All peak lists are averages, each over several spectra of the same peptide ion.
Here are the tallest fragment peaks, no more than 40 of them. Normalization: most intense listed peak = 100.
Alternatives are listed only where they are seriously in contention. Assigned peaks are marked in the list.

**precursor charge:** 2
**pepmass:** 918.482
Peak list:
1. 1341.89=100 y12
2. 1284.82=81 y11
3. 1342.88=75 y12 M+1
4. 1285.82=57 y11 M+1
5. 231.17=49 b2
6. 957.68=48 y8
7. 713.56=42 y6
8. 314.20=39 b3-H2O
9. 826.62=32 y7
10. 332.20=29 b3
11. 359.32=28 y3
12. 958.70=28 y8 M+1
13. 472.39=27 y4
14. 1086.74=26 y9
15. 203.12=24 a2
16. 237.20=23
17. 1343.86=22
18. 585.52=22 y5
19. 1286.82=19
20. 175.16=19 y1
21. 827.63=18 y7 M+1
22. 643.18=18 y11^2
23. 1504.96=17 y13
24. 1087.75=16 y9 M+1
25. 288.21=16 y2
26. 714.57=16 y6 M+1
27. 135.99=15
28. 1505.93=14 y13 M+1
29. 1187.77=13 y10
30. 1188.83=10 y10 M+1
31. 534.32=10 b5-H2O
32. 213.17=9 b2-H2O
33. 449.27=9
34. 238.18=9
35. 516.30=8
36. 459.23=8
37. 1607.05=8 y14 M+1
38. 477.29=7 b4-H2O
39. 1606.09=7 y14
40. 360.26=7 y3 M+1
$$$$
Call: TETYGPTEMIQILAIR, 0.99
Chemical formula: C81H134N20O26S; Share of listed intensity explained: 89%; Order taken from the database: T1-E2

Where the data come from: Species sampled: Zea mays. Fragment ions were generated by HCD. Fragment tolerance: 0.5 m/z.